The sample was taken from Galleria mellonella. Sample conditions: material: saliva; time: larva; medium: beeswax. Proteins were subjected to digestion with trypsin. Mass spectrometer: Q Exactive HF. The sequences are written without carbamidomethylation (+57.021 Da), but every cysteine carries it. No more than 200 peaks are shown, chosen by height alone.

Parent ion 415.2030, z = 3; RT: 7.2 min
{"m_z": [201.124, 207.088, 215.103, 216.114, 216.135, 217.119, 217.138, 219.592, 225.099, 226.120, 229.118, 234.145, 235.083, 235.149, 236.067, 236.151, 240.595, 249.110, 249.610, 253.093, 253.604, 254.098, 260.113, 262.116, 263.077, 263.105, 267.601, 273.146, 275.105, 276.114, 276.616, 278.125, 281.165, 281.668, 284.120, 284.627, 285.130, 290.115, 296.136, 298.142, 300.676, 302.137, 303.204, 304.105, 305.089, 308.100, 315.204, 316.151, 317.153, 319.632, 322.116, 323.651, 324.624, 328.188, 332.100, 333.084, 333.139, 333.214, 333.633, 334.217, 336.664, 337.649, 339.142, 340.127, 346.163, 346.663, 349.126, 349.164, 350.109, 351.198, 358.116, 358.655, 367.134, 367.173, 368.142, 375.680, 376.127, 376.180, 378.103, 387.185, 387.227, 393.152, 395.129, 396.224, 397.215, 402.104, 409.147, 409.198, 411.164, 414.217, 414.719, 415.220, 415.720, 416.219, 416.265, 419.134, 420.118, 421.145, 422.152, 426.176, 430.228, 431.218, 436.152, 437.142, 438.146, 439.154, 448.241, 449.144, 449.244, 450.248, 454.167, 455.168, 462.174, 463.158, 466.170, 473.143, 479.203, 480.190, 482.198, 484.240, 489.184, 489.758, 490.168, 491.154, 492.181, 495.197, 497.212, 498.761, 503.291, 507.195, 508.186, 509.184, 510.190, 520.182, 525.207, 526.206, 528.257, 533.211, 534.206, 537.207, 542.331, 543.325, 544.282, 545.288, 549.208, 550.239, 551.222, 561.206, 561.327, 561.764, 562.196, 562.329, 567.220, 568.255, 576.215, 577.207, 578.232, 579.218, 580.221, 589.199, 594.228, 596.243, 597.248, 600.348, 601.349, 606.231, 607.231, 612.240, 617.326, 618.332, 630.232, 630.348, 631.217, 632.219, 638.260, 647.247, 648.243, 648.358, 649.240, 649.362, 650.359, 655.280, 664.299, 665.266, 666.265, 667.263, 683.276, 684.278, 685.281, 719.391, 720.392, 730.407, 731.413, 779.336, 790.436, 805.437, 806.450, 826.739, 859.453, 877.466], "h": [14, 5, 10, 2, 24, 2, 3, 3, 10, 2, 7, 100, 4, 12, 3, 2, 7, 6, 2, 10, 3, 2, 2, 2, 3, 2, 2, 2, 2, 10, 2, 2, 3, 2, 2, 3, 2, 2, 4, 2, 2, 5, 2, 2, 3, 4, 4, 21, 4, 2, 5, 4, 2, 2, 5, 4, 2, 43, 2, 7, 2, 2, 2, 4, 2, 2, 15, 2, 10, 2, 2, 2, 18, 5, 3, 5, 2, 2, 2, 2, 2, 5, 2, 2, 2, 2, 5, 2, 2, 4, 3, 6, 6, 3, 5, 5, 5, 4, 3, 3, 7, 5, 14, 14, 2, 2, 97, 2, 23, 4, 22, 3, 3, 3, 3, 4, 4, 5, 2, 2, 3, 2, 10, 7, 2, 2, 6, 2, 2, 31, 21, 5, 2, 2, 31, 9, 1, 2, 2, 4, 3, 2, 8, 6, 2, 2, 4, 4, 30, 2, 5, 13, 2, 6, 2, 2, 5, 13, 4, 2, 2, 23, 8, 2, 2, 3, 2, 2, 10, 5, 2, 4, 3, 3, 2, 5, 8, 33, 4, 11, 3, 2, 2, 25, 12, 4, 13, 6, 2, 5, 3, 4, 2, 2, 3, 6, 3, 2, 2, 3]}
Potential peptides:
- NDHSAASLDVSK	0.99
Chemical formula: C50H82N16O21
Calculated mass: 1242.5840 Da
Bond coverage: 8 of 11
Protein match: Gloverin-like (LOC113517245, A0A6J1WQI3)
Organism: Galleria mellonella
Precursor neutral mass: 1242.587 Da
Explained peaks:
- SL internal, 201.124
- HS-H2O internal, 207.088
- DV internal, 215.103
- y4-NH3^2+, 216.114
- y2-H2O, 216.135
- y2-NH3, 217.119
- y2-H2O 13C, 217.138
- HS internal, 225.099
- LD internal, 229.118
- y2, 234.145
- y2 13C, 235.149
- y2 13C2, 236.151
- DH internal, 253.093
- DH internal 13C, 254.098
- b5^2+, 263.105
- HSA-H2O internal, 278.125
- y5^2+, 281.165
- y5^2+ 13C, 281.668
- b6-NH3^2+, 290.115
- HSA internal, 296.136
- SLD-H2O internal, 298.142
- DVS internal, 302.137
- y3-H2O, 315.204
- SLD internal, 316.151
- SLD internal 13C, 317.153
- DHS-H2O internal, 322.116
- LDV internal, 328.188
- b7-H2O^2+, 333.139
- y3, 333.214
- y3 13C, 334.217
- a3, 339.142
- DHS internal, 340.127
- b3-H2O, 349.126
- b3-NH3, 350.109
- y7-H2O^2+, 351.198
- b3, 367.134
- HSAA internal, 367.173
- prec-H2O^3+, 409.198
- DHSA internal, 411.164
- SLDV internal, 415.220
- a4, 426.176
- y4-H2O, 430.228
- y4-NH3, 431.218
- b4-NH3, 437.142
- b4-NH3 13C, 438.146
- y4, 448.241
- y4 13C, 449.244
- y4 13C2, 450.248
- b4, 454.167
- b4 13C, 455.168
- a5, 497.212
- y10-H2O^2+, 498.761
- b5-H2O, 507.195
- b5, 525.207
- b5 13C, 526.206
- y5, 561.327
- y5 13C, 562.329
- b6-H2O, 578.232
- b6-NH3, 579.218
- b6-NH3 13C, 580.221
- b6, 596.243
- b6 13C, 597.248
- y6-H2O, 630.348
- y6, 648.358
- y6 13C, 649.362
- a7, 655.280
- b7-H2O, 665.266
- b7-H2O 13C, 666.265
- b7-H2O 13C2, 667.263
- b7, 683.276
- b7 13C, 684.278
- b7 13C2, 685.281
- y7, 719.391
- y7 13C, 720.392
- b8-NH3, 779.336
- y8, 790.436
- y9-H2O, 859.453
- y9, 877.466